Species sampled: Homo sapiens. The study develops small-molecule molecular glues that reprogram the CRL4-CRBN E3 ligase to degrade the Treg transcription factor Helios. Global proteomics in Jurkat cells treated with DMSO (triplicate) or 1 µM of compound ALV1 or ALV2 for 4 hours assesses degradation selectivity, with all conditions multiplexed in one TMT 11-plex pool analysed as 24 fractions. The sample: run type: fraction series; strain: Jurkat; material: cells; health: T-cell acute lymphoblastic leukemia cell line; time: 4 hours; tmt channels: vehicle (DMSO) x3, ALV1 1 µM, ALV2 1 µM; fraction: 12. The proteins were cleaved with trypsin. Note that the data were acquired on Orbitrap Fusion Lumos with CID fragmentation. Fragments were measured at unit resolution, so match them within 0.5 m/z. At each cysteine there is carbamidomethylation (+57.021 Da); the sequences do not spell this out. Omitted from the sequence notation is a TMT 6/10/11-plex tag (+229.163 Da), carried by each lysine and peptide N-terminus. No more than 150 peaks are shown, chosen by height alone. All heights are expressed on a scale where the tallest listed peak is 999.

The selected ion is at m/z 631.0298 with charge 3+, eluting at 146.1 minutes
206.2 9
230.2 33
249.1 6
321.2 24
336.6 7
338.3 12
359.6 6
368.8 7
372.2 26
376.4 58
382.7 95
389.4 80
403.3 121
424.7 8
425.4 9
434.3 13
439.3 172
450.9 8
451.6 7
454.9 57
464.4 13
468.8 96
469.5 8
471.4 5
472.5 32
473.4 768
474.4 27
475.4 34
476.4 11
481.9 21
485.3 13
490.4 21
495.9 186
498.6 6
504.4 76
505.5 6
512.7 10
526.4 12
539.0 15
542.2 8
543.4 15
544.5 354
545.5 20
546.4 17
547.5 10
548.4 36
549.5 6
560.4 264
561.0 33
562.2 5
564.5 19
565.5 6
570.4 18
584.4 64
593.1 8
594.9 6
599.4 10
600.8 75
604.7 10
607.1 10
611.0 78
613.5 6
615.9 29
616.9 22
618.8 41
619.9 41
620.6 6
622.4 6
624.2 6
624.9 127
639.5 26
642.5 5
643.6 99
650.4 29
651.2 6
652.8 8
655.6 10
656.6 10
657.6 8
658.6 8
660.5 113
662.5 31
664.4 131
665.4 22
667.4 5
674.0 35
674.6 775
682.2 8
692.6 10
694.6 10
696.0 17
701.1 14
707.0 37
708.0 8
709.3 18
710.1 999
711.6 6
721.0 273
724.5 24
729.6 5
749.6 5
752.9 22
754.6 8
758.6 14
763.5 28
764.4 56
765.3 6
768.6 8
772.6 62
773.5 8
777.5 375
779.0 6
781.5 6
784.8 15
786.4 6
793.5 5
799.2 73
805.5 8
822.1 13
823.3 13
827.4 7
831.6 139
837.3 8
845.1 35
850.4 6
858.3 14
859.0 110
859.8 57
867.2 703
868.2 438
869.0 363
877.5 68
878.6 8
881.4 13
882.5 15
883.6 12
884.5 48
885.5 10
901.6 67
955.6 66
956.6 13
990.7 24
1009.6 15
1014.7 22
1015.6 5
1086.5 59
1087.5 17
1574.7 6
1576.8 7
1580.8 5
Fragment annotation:
- 376.4: y1
- 473.4: y2
- 544.5: y3
- 643.6: y4
- 772.6: y5
- 901.6: y6
- 1014.7: y7
- 764.4: b4
- 382.7: b4++
- 877.5: b5
- 439.3: b5++
- 990.7: b6
- 495.9: b6++
- 560.4: b7++
- 624.9: b8++
- 674.6: b9++
- 710.1: b10++
- 884.5: y6-NH3
- 615.9: b8-H2O++
- 474.4: y2 isotope
- 545.5: y3 isotope
- 765.3: b4 isotope
- 773.5: y5 isotope
- 878.6: b5 isotope
- 885.5: y6-NH3 isotope
- 1015.6: y7 isotope
Likeliest peptide: AYYHLLEQ[Deamidated]VAPK - very high
Chemical formula: C84[13C]8H141N17[15N]2O23; Explained intensity: 47%; Bond coverage: 8 of 11; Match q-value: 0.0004; Protein match: Plastin-2 (LCP1, P13796); Location: 298-309; Organism: Homo sapiens; Order not shown by the fragments: A1-H4